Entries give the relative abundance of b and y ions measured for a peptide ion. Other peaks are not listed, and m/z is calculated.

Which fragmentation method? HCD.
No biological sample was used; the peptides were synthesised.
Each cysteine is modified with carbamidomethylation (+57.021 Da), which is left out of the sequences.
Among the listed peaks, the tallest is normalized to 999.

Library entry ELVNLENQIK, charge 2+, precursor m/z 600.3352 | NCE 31
147.1128; 120 "y1",
243.1339; 629 "b2",
260.1969; 80 "y2",
342.2024; 60 "b3",
388.2554; 50 "y3",
429.7376; 30 "y7^2+",
456.2453; 40 "b4",
479.2718; 40 "y8^2+",
502.2984; 310 "y4",
569.3293; 30 "b5",
631.3409; 619 "y5",
744.4250; 470 "y6",
858.4680; 999 "y7",
957.5364; 549 "y8"

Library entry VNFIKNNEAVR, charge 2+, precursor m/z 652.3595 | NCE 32
175.1190; 270 "y1",
214.1186; 689 "b2",
274.1874; 50 "y2",
345.2245; 90 "y3",
361.1870; 669 "b3",
415.7296; 220 "b7^2+",
472.2696; 140 "y8^2+",
474.2711; 110 "b4",
545.8038; 270 "y9^2+",
588.3100; 200 "y5",
602.8253; 310 "y10^2+",
702.3529; 699 "y6",
830.4519; 999 "b7",
943.5320; 410 "y8",
1090.6003; 210 "y9",
1204.6433; 20 "y10"

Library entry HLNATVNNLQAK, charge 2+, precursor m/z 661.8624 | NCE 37
147.1128; 250 "y1",
218.1499; 250 "y2",
251.1503; 999 "b2",
346.2085; 160 "y3",
365.1932; 120 "b3",
375.6983; 20 "b7^2+",
432.7198; 130 "b8^2+",
436.2303; 100 "b4",
459.2926; 130 "y4",
489.2618; 50 "b9^2+",
537.2780; 140 "b5",
573.3355; 100 "y5",
636.3464; 140 "b6",
687.3784; 160 "y6",
750.3893; 200 "b7",
786.4468; 70 "y7",
864.4323; 280 "b8",
887.4945; 90 "y8",
958.5316; 70 "y9",
977.5163; 90 "b9",
1072.5746; 210 "y10",
1105.5748; 20 "b10",
1185.6586; 80 "y11"

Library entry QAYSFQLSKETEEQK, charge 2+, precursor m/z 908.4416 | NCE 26
147.1128; 230 "y1",
200.1030; 307 "b2",
275.1714; 538 "y2",
363.1663; 538 "b3",
404.2140; 307 "y3",
450.1983; 154 "b4",
533.2566; 154 "y4",
597.2667; 154 "b5",
634.3043; 307 "y5",
725.3253; 154 "b6",
727.3621; 307 "y12^2+",
763.3469; 307 "y6",
771.3596; 154 "b13^2+",
808.8937; 999 "y13^2+",
835.3889; 307 "b14^2+",
838.4094; 230 "b7",
844.4123; 307 "y14^2+",
891.4418; 922 "y7",
978.4738; 845 "y8",
1091.5579; 538 "y9",
1182.5790; 154 "b10",
1219.6165; 384 "y10",
1366.6849; 230 "y11",
1412.6692; 154 "b12",
1453.7169; 307 "y12",
1541.7118; 154 "b13"

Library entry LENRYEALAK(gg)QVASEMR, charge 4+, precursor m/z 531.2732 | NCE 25
175.1190; 40 "y1",
243.1339; 180 "b2",
261.6207; 40 "y4^2+",
306.1594; 100 "y2",
346.6734; 30 "y6^2+",
403.1956; 130 "b6^2+",
434.8982; 50 "b10^3+",
435.2020; 60 "y3",
438.7141; 130 "b7^2+",
495.2562; 120 "b8^2+",
510.6072; 70 "b12^3+",
522.2341; 450 "y4",
531.7717; 999 "y8^2+",
534.2863; 60 "b13^3+",
563.2969; 90 "b14^3+",
567.2902; 300 "y9^2+",
589.3053; 50 "y14^3+",
593.2712; 559 "y5",
606.3111; 80 "b15^3+",
623.8323; 140 "y10^2+",
627.3196; 400 "y15^3+",
651.8437; 60 "b10^2+",
659.3508; 220 "y11^2+",
670.3338; 380 "y16^3+",
676.3413; 60 "b5",
692.3396; 250 "y6",
715.8730; 80 "b11^2+",
723.8721; 60 "y12^2+",
805.3839; 120 "b6",
820.3982; 150 "y7",
876.4210; 230 "b7",
989.5051; 80 "b8"